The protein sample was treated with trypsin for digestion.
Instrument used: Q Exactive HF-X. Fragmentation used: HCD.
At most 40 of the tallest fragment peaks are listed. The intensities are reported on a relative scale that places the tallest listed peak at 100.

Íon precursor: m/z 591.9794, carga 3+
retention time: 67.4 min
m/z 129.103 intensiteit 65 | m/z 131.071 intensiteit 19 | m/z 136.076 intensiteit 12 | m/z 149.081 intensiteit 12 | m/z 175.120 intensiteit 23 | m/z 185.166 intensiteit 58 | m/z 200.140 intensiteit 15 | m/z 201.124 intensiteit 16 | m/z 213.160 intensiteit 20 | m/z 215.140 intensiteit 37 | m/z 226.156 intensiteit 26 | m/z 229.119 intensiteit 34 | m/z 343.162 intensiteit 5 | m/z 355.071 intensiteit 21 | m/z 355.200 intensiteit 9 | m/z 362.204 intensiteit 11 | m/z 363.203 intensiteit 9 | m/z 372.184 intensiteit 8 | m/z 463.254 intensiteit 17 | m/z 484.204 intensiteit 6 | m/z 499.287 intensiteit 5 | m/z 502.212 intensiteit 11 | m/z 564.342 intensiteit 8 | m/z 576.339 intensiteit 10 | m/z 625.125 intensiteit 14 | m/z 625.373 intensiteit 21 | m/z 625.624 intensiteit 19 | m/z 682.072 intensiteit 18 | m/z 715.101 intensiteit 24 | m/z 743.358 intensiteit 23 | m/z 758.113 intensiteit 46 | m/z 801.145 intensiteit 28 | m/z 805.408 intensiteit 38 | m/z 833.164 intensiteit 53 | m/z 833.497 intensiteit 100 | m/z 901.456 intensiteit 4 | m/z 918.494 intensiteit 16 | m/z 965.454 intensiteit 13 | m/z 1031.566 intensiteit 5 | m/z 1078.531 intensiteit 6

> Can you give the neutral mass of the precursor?
Applying (m/z − 1.00728) × 3 yields 1772.916 Da.

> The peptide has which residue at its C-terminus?
K, lysine.

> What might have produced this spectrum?
DEKEIQILNDLTSQK (prob. 99%)

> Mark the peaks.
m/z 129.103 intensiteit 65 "y1-H2O" | m/z 131.071 intensiteit 19 "unassigned" | m/z 136.076 intensiteit 12 "unassigned" | m/z 149.081 intensiteit 12 "unassigned" | m/z 175.120 intensiteit 23 "unassigned" | m/z 185.166 intensiteit 58 "unassigned" | m/z 200.140 intensiteit 15 "unassigned" | m/z 201.124 intensiteit 16 "unassigned" | m/z 213.160 intensiteit 20 "unassigned" | m/z 215.140 intensiteit 37 "unassigned" | m/z 226.156 intensiteit 26 "unassigned" | m/z 229.119 intensiteit 34 "unassigned" | m/z 343.162 intensiteit 5 "unassigned" | m/z 355.071 intensiteit 21 "unassigned" | m/z 355.200 intensiteit 9 "unassigned" | m/z 362.204 intensiteit 11 "y3" | m/z 363.203 intensiteit 9 "unassigned" | m/z 372.184 intensiteit 8 "b6^2" | m/z 463.254 intensiteit 17 "y4" | m/z 484.204 intensiteit 6 "b4-H2O" | m/z 499.287 intensiteit 5 "unassigned" | m/z 502.212 intensiteit 11 "b4" | m/z 564.342 intensiteit 8 "unassigned" | m/z 576.339 intensiteit 10 "y5" | m/z 625.125 intensiteit 14 "unassigned" | m/z 625.373 intensiteit 21 "unassigned" | m/z 625.624 intensiteit 19 "unassigned" | m/z 682.072 intensiteit 18 "unassigned" | m/z 715.101 intensiteit 24 "unassigned" | m/z 743.358 intensiteit 23 "b6" | m/z 758.113 intensiteit 46 "unassigned" | m/z 801.145 intensiteit 28 "unassigned" | m/z 805.408 intensiteit 38 "y7" | m/z 833.164 intensiteit 53 "unassigned" | m/z 833.497 intensiteit 100 "unassigned" | m/z 901.456 intensiteit 4 "y8-NH3" | m/z 918.494 intensiteit 16 "y8" | m/z 965.454 intensiteit 13 "unassigned" | m/z 1031.566 intensiteit 5 "y9" | m/z 1078.531 intensiteit 6 "unassigned"

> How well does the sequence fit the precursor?
Compared with the calculated m/z (591.9791), the error amounts to +0.4 ppm.

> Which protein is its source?
Inner membrane complex protein 1g, putative (PF3D7_0525800, Q8I3K7), residues 194 to 208.